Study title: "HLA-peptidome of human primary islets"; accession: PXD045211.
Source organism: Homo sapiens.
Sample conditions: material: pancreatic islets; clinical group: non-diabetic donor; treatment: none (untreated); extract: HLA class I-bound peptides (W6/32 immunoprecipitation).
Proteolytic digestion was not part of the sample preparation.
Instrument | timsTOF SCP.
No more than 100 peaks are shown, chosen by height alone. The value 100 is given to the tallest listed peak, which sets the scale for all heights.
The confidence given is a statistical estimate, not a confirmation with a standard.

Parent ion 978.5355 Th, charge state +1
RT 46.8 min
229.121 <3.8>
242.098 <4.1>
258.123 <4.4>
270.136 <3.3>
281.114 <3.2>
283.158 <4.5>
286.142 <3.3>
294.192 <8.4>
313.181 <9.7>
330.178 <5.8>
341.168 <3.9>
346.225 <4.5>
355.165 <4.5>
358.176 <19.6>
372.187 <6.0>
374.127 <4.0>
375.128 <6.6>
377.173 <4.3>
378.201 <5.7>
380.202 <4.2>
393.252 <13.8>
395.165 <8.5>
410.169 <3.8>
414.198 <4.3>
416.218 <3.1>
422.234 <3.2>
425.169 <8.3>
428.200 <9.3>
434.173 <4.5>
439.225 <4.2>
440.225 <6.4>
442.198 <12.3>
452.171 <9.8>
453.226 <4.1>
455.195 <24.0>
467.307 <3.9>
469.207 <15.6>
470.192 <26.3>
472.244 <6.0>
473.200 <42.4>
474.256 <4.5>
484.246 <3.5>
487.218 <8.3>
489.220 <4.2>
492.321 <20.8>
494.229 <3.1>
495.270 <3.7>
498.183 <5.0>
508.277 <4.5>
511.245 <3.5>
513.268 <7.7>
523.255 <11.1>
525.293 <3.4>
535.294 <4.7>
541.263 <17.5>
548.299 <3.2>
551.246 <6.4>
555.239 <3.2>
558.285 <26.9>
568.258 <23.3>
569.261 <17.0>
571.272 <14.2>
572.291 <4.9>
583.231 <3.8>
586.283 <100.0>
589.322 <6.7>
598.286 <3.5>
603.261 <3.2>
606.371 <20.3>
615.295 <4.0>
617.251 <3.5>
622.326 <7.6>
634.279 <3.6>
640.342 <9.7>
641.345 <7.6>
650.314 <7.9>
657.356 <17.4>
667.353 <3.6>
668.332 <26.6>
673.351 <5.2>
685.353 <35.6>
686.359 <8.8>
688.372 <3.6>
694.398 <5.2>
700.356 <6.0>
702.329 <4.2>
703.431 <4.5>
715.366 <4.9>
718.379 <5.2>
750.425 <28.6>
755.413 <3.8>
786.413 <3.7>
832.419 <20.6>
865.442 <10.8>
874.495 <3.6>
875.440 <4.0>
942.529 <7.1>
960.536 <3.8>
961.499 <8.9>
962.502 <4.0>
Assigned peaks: 294.192 y2, 393.252 y3, 492.321 y4, 606.371 y5, 750.425 y7, 865.442 y8, 229.121 b2, 286.142 b3, 487.218 b5, 586.283 b6, 685.353 b7, 832.419 b8, 589.322 y5-17, 355.165 b4-18, 469.207 b5-18, 470.192 b5-17, 568.258 b6-18, 667.353 b7-18, 668.332 b7-17, 558.285 a6, 657.356 a7, 960.536 precursor-18, 961.499 precursor-17, 358.176 int. GSNV, 374.127 int. DGSN, 569.261 b6-18 M+1, 686.359 b7 M+1, 962.502 precursor-17 M+1
Suggested sequence: LDGSNVVFK
P(correct): 0.99
Other contenders: -
Modifications: none | Calculated mass: 977.5182 Da | Error: +10.2 ppm | Explained intensity: 52% | Order not fixed by the main ion series: none